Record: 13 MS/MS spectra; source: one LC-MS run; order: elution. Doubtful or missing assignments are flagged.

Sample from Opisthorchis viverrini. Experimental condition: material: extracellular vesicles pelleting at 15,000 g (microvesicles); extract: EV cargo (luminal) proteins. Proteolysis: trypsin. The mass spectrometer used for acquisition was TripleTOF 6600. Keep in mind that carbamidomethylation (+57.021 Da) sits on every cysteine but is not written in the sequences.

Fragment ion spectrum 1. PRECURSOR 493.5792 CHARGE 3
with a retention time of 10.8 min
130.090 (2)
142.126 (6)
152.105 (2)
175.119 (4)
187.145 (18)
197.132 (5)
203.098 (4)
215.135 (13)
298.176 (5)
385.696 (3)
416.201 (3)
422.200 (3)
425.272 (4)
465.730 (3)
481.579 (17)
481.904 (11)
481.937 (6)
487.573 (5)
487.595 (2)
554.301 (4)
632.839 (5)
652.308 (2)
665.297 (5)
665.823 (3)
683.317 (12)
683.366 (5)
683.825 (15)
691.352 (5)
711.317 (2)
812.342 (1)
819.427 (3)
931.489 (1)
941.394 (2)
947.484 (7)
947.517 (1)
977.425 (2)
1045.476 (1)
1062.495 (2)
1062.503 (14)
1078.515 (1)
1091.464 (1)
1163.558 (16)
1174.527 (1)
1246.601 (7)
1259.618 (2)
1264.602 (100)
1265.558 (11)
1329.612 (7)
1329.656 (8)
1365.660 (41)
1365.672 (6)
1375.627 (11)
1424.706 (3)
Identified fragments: no assignments
Leading candidate: not identified

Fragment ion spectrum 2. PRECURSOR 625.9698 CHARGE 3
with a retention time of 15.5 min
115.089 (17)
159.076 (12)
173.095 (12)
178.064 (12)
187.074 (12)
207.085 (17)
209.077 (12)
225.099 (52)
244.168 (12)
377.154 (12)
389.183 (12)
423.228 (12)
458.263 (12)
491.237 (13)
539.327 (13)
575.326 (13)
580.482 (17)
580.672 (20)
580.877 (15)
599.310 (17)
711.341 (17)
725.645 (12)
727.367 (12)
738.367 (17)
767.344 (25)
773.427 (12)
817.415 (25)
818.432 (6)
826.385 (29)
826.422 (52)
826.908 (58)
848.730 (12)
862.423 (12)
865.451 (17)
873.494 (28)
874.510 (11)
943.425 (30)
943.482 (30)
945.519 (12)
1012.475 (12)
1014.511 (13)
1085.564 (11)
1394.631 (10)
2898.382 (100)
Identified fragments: y8+ = 943.425, y14++ = 727.367, y16++ = 826.422, b2+ = 225.099, b14+ = 1394.631, y16-H2O++ = 817.415, b2-H2O+ = 207.085
Leading candidate: SHPTPALSAATEACHPTK, 0.60; else none of these, 0.40

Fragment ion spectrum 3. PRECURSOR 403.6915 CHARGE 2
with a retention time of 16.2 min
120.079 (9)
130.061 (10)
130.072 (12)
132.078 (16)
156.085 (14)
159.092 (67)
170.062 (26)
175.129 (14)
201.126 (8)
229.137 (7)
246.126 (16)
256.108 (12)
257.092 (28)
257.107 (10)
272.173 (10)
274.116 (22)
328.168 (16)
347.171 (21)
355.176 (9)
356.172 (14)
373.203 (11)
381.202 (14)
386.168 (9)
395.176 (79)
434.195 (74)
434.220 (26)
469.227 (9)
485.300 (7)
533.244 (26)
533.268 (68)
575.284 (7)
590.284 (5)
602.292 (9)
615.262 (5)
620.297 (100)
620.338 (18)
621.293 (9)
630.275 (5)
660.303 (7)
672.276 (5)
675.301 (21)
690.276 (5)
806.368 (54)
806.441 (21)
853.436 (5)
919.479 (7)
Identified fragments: no assignments
Leading candidate: unknown

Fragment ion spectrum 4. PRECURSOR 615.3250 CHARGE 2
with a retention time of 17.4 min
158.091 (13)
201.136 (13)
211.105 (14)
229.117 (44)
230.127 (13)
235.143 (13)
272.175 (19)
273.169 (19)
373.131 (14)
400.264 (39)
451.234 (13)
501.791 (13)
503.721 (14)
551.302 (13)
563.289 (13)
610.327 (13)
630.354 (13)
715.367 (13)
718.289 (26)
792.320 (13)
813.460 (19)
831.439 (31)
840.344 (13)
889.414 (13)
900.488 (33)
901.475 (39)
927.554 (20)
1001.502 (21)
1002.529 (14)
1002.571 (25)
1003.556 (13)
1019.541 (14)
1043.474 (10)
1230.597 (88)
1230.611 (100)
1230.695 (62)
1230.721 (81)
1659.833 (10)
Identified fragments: y2+ = 272.175, y3+ = 400.264, y7+ = 813.460, y8+ = 900.488, b2+ = 229.117, y1-NH3+ = 158.091, b2-H2O+ = 211.105
Leading candidate: (ac)-SVTSDNALKPR, 0.65; else none of these, 0.35

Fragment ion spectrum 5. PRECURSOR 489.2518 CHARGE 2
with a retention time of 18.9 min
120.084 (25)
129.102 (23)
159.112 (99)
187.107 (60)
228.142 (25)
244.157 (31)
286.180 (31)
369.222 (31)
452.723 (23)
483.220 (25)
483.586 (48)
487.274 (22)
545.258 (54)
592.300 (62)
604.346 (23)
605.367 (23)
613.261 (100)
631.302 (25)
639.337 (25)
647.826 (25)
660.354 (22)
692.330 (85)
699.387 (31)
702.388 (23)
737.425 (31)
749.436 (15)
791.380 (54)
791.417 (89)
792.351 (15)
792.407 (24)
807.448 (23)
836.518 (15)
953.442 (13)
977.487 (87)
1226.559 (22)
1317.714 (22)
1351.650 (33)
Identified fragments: y5+ = 545.258, y6+ = 692.330, y7+ = 791.380, b2+ = 187.107, b3+ = 286.180, y1-H2O+ = 129.102, a2+ = 159.112
Leading candidate: SVVFGEDPK, 0.45; else none of these, 0.55

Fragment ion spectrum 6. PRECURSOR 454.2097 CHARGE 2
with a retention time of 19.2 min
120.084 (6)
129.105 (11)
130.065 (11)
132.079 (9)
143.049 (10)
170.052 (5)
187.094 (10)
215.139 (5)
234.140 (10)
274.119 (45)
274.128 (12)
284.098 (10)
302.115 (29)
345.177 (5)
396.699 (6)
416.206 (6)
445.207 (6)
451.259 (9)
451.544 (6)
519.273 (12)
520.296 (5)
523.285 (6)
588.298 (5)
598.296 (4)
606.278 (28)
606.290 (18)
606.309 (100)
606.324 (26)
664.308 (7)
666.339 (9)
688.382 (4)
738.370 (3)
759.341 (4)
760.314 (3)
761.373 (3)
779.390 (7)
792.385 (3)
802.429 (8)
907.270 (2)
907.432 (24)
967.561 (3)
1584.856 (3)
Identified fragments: y5+ = 519.273, y6+ = 606.309, y7+ = 792.385, y7++ = 396.699, b2+ = 302.115, y6-H2O+ = 588.298, b2-H2O+ = 284.098, a2+ = 274.119, p-H2O++ = 445.207
Leading candidate: DWSDGISK, 0.65; else none of these, 0.35

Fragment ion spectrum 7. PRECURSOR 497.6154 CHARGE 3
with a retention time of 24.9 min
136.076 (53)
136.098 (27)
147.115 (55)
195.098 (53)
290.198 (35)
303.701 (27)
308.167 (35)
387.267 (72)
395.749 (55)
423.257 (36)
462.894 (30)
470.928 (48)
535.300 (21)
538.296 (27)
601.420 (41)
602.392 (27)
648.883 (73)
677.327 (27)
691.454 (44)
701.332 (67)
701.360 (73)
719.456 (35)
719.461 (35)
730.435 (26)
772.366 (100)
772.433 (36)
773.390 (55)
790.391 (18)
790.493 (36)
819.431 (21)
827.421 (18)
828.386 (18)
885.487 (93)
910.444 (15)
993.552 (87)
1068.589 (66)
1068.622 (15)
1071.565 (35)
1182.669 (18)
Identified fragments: no assignments
Leading candidate: unidentified

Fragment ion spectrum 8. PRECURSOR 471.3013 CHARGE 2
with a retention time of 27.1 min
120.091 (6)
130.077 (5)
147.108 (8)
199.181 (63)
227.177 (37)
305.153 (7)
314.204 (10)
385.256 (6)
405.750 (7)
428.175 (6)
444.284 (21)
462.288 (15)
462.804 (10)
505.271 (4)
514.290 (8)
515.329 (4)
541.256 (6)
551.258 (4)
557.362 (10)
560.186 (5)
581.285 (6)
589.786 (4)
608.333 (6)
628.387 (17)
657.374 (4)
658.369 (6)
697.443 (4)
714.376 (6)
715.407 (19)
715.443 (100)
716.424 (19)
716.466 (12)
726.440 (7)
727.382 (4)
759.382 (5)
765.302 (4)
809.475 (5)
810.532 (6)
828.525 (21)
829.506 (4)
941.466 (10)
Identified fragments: y4+ = 444.284, y5+ = 557.362, y7+ = 715.443, y8+ = 828.525, b2+ = 227.177, b3+ = 314.204, a2+ = 199.181, p-NH3++ = 462.804
Leading candidate: LLSALPSLK, 0.60; else none of these, 0.40

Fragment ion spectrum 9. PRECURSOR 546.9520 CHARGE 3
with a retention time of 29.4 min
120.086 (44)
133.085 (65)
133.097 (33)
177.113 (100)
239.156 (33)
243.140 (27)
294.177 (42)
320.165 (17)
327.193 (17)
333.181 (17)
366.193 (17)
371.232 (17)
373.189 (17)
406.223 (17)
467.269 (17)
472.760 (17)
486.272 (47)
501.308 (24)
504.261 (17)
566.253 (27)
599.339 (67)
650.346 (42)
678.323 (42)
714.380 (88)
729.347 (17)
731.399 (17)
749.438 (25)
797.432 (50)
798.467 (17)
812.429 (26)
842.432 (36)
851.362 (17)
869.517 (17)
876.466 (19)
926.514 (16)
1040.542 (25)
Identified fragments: y2+ = 294.177, y5+ = 650.346, y6+ = 797.432, b4+ = 486.272, b6+ = 714.380, b7+ = 842.432
Leading candidate: IRSEIDQFEQVFK, 0.85; else none of these, 0.15

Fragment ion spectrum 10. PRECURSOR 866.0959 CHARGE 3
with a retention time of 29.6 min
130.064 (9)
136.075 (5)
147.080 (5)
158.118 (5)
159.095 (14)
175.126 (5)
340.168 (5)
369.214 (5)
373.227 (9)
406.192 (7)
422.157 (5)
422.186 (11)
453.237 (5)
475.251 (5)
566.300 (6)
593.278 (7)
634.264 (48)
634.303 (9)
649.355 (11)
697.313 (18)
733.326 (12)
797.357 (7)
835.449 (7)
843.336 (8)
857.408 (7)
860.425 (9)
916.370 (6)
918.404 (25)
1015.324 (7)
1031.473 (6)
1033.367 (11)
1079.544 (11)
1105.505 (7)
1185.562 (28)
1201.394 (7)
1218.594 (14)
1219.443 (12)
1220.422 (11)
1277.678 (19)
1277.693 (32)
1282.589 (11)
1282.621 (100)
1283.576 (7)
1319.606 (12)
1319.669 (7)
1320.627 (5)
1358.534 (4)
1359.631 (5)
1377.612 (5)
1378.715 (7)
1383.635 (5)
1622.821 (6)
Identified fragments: y4+ = 406.192, y6+ = 697.313, y12+ = 1277.678, y13+ = 1378.715, b10+ = 1105.505, b11+ = 1218.594, b12+ = 1319.606, p-NH3+++ = 860.425, immonium Y = 136.075
Leading candidate: GKDNQDYNLGLTPTGILVYQGDSK, 0.60; else none of these, 0.40

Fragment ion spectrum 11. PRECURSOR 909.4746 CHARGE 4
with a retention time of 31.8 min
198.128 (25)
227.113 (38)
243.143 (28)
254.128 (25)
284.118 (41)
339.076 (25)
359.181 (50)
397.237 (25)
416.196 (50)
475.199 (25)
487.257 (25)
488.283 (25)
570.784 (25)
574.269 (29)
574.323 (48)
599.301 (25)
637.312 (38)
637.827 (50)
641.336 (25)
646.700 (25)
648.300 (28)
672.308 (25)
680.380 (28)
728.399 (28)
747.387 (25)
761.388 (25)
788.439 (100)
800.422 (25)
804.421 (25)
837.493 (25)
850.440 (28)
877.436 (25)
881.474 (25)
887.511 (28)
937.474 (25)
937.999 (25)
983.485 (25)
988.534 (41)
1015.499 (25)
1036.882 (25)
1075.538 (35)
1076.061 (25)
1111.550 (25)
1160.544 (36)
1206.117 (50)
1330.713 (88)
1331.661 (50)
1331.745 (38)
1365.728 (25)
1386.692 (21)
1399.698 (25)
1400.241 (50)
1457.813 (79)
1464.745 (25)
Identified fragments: y7+ = 788.439, y8+ = 887.511, y9+ = 988.534, y13+ = 1330.713, y18++ = 937.474, y20++ = 1075.538, y26++ = 1399.698, b12++ = 637.312, b13+ = 1386.692, b28+++ = 983.485
Leading candidate: LPGELVVEPSHDLVFEGPFNKPSSATVTLTNPSR, 0.60; else none of these, 0.40

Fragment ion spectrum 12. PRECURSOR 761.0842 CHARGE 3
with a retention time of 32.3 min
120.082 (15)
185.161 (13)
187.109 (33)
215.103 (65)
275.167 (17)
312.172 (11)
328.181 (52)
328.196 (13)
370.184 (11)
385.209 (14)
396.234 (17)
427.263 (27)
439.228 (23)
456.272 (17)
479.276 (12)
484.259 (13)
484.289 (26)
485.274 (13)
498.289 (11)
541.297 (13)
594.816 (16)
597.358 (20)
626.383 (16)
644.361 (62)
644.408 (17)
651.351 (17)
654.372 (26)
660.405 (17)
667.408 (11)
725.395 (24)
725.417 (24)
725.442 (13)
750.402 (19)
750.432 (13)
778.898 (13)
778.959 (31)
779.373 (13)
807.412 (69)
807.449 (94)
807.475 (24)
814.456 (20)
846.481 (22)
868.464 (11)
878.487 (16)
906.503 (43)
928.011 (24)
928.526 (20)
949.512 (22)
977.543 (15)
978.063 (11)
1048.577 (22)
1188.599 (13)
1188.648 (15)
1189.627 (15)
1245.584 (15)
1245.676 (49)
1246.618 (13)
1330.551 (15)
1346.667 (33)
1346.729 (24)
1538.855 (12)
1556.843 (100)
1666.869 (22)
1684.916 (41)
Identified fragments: no assignments
Leading candidate: not identified

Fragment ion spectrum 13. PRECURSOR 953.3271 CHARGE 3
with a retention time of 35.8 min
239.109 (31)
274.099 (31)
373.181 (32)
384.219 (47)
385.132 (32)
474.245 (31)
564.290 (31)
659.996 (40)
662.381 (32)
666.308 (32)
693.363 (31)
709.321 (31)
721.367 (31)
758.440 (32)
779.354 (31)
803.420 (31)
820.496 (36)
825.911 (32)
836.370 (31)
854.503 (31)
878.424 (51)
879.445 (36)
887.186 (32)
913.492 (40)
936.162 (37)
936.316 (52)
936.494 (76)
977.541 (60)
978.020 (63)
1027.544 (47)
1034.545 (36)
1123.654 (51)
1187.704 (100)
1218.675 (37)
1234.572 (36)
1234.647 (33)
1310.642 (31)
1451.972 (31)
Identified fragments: no assignments
Leading candidate: no reliable match